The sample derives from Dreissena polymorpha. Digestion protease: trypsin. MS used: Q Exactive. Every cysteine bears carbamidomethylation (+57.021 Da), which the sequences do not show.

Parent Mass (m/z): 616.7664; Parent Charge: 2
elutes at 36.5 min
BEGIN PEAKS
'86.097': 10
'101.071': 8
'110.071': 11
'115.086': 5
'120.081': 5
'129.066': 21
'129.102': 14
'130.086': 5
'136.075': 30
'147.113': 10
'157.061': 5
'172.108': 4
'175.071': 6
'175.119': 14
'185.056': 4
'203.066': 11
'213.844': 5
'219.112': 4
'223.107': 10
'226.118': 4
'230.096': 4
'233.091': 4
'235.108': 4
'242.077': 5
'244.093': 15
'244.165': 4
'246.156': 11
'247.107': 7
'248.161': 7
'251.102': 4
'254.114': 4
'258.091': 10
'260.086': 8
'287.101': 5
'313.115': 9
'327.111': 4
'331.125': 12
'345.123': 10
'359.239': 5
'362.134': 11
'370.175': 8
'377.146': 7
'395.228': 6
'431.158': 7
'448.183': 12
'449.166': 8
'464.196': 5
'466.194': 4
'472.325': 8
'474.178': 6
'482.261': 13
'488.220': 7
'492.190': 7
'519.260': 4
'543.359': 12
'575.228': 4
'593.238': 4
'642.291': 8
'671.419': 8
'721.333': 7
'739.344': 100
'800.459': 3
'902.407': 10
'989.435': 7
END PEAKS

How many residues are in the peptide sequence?
Length: 11 residues.

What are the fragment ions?
a(2) 101.071
immonium F 120.081
b(2) 129.066
y(1)-18 129.102
y(1)-17 130.086
immonium Y 136.075
y(1) 147.113
int(DS-28) 175.071
int(DS-18) 185.056
int(DS) 203.066
int(SY-28) 223.107
int(PC-28) 230.096
int(SY-18) 233.091
int(SF) 235.108
int(GDS-18) 242.077
b(3) 244.093
y(2) 248.161
int(SY) 251.102
int(PC) 258.091
int(GDS) 260.086
b(4)-18 313.115
int(PCS-18) 327.111
b(4) 331.125
int(PCS) 345.123
y(6)^2 370.175
y(3) 395.228
y(4) 482.261
int(PCSF) 492.190
int(PCSFT) 593.238
y(5) 642.291
y(6)-18 721.333
y(6) 739.344
y(7) 902.407
y(8) 989.435

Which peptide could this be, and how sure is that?
- AGDSYPCSFTK 0.99

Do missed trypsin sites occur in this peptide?
Zero.

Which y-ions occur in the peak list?
y1, y2, y3, y4, y5, y6, y7 and y8.

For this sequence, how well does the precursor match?
Computed m/z 616.7662, giving +0.3 ppm error.

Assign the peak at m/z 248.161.
At m/z 248.161: y(2), corresponding to the last 2 residues (TK), charge 1+.